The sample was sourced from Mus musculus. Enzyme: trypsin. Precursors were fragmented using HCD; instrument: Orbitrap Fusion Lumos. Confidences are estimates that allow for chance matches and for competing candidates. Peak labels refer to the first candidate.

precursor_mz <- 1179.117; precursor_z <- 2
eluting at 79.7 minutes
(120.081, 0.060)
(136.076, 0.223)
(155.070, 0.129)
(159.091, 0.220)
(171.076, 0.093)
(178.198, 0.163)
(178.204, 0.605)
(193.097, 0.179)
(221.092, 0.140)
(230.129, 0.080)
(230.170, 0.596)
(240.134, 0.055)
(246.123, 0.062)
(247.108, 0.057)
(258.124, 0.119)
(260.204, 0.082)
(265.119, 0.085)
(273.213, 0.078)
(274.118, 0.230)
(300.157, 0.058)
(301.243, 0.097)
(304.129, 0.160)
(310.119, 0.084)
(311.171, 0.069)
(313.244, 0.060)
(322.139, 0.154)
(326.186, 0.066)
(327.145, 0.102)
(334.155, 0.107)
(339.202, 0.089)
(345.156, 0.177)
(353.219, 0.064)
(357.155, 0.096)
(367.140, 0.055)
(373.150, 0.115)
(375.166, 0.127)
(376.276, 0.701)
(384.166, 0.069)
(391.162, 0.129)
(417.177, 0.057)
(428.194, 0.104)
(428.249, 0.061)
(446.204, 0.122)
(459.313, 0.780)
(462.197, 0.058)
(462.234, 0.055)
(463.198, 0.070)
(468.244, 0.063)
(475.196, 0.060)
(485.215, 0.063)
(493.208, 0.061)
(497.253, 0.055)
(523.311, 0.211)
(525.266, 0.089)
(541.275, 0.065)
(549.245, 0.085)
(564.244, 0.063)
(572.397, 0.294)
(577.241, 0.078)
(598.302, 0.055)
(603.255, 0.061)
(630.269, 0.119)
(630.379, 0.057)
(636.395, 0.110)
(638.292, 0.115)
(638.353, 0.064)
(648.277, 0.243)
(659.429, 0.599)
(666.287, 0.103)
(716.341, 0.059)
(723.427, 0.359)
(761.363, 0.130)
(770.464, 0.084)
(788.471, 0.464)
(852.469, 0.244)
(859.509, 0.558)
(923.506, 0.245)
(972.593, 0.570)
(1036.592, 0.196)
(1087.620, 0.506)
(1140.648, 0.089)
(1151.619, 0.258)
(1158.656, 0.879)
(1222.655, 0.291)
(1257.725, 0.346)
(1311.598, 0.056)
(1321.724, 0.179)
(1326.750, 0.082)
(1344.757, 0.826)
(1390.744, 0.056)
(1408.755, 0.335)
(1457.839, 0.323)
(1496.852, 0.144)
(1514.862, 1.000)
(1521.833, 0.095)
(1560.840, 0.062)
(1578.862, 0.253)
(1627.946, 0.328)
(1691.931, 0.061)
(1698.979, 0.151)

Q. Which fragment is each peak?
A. Y immonium 136.076, W immonium 159.091, a2 193.097, b2 221.092, whole tag 230.170, internal-ADL 300.157, b3-H2O 304.129, b3 322.139, internal-SWA-H2O 327.145, internal-SWA 345.156, internal-TSW-H2O 357.155, internal-TSW 375.166, y1 376.276, b4-H2O 391.162, internal-TSWA 446.204, y2-CH4SO 459.313, y2 523.311, y3-CH4SO 572.397, b5-H2O 577.241, y3 636.395, a6 638.292, b6-H2O 648.277, y4-CH4SO 659.429, b6 666.287, y4 723.427, b7-H2O 761.363, y5-CH4SO 788.471, y5 852.469, y6-CH4SO 859.509, y6 923.506, y7-CH4SO 972.593, y7 1036.592, y8-CH4SO 1087.620, y8 1151.619, y9-CH4SO 1158.656, y9 1222.655, y10-CH4SO 1257.725, y10 1321.724, y11-CH4SO 1344.757, y11-H2O 1390.744, y11 1408.755, y12-CH4SO 1457.839, y13-CH4SO 1514.862, y12 1521.833, y13-H2O 1560.840, y13 1578.862, y14-CH4SO 1627.946, y14 1691.931, y15-CH4SO 1698.979

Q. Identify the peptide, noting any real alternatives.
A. GYTSWAIGLSVADLAESIM(+15.99)K(+229.16) 99%

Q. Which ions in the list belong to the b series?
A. b2, b3 and b6.